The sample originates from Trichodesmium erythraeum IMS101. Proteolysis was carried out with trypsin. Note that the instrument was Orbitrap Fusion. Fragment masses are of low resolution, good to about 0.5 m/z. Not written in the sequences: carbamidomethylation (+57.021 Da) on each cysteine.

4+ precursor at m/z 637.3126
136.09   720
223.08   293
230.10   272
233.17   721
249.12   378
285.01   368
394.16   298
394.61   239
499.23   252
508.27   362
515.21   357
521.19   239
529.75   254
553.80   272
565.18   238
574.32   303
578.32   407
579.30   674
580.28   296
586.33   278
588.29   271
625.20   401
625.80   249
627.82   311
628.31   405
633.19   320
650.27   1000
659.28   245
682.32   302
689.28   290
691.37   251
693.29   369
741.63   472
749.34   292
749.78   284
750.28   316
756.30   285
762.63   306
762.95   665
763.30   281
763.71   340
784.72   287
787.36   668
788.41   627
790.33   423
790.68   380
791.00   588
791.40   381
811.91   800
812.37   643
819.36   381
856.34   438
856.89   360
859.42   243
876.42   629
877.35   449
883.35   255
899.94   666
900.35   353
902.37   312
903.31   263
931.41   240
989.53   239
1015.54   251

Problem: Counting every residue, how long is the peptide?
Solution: It has 21 residues.

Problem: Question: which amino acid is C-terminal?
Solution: Arginine, written R.

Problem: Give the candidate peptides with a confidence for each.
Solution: IFEETRPCHITM[Oxidation]LDHAAYLGR
Confidence in the match: 0.99
Alternative assignments: none close

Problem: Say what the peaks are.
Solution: 136.09 (Y immonium); 233.17 (a2); 394.16 (y7^2+); 508.27 (y4); 579.30 (y5); 580.28 (y5 iso1); 650.27 (y6); 689.28 (y12^2+); 693.29 (b11^2+); 762.95 (y19^3+); 787.36 (y7); 811.91 (y20^3+); 902.37 (y8); 1015.54 (y9)

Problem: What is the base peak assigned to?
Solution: That peak, m/z 650.27, is y6: the last 6 residues (AAYLGR), charge 1+.

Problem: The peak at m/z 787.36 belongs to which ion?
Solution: The signal at m/z 787.36 is annotated y7: the last 7 residues (HAAYLGR), charge 1+.

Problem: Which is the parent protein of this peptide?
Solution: DUF4346 domain-containing protein (Tery_0034, Q11AC0), residues 89 to 109.

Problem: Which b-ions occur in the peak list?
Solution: b11.